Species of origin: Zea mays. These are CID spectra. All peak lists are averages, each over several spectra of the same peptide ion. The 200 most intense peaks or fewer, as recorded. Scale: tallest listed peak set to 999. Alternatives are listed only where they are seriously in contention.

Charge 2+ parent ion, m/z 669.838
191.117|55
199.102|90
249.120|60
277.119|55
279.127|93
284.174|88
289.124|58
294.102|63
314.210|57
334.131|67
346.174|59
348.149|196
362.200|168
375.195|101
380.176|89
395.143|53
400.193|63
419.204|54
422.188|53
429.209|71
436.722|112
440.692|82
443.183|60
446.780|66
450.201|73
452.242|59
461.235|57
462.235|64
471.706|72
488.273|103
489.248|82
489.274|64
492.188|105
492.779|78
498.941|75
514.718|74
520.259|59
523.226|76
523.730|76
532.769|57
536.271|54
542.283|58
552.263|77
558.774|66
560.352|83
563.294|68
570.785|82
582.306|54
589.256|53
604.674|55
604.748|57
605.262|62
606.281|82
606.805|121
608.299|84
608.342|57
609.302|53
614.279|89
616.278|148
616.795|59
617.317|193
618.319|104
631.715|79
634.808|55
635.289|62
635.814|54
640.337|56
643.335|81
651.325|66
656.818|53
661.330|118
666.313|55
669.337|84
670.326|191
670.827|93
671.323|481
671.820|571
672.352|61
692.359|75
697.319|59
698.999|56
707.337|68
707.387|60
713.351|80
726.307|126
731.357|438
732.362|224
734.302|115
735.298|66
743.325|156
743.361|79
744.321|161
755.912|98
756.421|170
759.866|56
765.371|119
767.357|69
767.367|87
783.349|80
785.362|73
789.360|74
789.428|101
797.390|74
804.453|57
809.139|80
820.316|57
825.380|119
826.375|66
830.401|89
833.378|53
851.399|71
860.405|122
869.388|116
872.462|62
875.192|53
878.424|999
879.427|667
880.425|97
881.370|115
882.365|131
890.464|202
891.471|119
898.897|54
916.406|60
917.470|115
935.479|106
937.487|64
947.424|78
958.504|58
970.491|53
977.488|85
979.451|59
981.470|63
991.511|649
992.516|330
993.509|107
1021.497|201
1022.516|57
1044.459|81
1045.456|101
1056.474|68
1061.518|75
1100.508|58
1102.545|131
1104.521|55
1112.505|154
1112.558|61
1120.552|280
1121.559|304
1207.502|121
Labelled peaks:
375.20	y3 +AER
488.27	y4 +L
617.32	y5 +E
731.36	y6 +N
878.42	y7 +F
991.51	y8 +L
1120.55	y9 +E
348.15	b3 +AFE
461.24	b4 +L
608.30	b5 +F
851.40	b7 +NE
713.35	y6-H2O
860.41	y7-H2O
1102.55	y9-H2O
552.26	y9-NH3++
833.38	b7-H2O
947.42	b8-NH3
191.12	a2
661.33	precursor-NH3++
489.27	y4 isotope
609.30	b5 isotope
618.32	y5 isotope
732.36	y6 isotope
879.43	y7 isotope
880.43	y7 2nd isotope
992.52	y8 isotope
993.51	y8 2nd isotope
1121.56	y9 isotope
Top hit: AFELFNELAER
Match confidence: 99%
PTMs: none
Calculated monoisotopic mass: 1337.6616 Da